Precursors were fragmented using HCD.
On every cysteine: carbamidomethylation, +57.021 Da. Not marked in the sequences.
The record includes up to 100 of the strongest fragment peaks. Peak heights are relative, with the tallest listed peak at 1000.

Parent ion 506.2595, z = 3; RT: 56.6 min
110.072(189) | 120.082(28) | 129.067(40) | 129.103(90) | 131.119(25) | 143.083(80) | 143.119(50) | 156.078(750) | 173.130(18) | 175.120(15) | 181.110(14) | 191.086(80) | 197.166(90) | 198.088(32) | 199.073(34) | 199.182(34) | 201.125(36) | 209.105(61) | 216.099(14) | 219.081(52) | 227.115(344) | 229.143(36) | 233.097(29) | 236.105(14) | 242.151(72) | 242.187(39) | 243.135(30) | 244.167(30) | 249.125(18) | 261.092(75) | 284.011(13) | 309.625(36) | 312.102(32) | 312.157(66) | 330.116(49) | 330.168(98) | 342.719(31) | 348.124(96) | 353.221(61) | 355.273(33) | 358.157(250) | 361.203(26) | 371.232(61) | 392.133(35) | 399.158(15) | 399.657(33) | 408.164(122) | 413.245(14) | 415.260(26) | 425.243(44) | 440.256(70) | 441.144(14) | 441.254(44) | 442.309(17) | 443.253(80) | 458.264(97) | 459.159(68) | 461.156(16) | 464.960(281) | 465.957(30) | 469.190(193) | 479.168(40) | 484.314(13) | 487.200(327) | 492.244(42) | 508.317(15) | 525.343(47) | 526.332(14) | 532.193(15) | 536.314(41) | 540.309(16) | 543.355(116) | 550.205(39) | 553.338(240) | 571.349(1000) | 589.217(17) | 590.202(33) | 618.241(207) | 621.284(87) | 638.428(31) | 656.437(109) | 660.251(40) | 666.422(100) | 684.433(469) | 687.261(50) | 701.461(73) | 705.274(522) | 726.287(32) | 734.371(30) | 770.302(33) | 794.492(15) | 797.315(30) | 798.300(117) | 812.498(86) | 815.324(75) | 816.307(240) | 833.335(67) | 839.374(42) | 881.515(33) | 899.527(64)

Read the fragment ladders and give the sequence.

Precursor (3+) at m/z 506.2595: neutral mass 1515.757 Da.

y ladder, read from the C-terminal end, beginning with water plus a proton (19.018):
y1 156.078: +137.060 = H
y2 227.115: +71.037 = A
y3 358.157: +131.042 = M
y4 487.200: +129.043 = E
y5 618.241: +131.041 = M
y6 705.274: +87.033 = S
y7 833.335: +128.061 = Q
MH+ - last y ion: 683.43 = a gap that this step does not resolve

b series, N-terminal end first, starting from the mass of a proton (1.007):
b2 242.187: +241.180 = tentatively K + L/I, order unknown
b3 371.232: +129.045 = E
b4 458.264: +87.032 = S
b5 571.349: +113.085 = L/I
b6 684.433: +113.084 = L/I
b7 812.498: +128.065 = Q
b8 899.527: +87.029 = S

These singly charged ions give only part of the sequence: [241.180 Da]ESLLQSMEMAH. Mass does not tell L from I, so L stands for either.

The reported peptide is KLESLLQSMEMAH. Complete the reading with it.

241.180 Da is KL, whose residues add up to 241.179.
The whole peptide comes to 1515.743 Da, against 1515.757 measured.

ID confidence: confident
Interpreted peaks: y1 at 156.078; y2 at 227.115; y3 at 358.157; y4 at 487.200; y5 at 618.241; y5^2 at 309.625; y6 at 705.274; y7 at 833.335; b2 at 242.187; b3 at 371.232; b4 at 458.264; b5 at 571.349; b6 at 684.433; b6^2 at 342.719; b7 at 812.498; b8 at 899.527; y2-H2O at 209.105; y4-H2O at 469.190; y6-H2O at 687.261; y7-H2O at 815.324; y7-NH3 at 816.307; y7-H2O^2 at 408.164; b3-H2O at 353.221; b4-H2O at 440.256; b5-H2O at 553.338; b6-H2O at 666.422; b8-H2O at 881.515; a5 at 543.355; a6 at 656.437; int SL-CO at 173.130; int SM-CO at 191.086; int QS-H2O at 198.088; int SL at 201.125; int QS at 216.099; int SM at 219.081; int ME-CO at 233.097; int LQ at 242.151; int LE at 243.135; int ME at 261.092; int LES-H2O at 312.157; int SME-H2O at 330.116; int LES at 330.168; int SME at 348.124; int MEM at 392.133; int LESL at 443.253; int SMEM at 479.168; H immonium at 110.072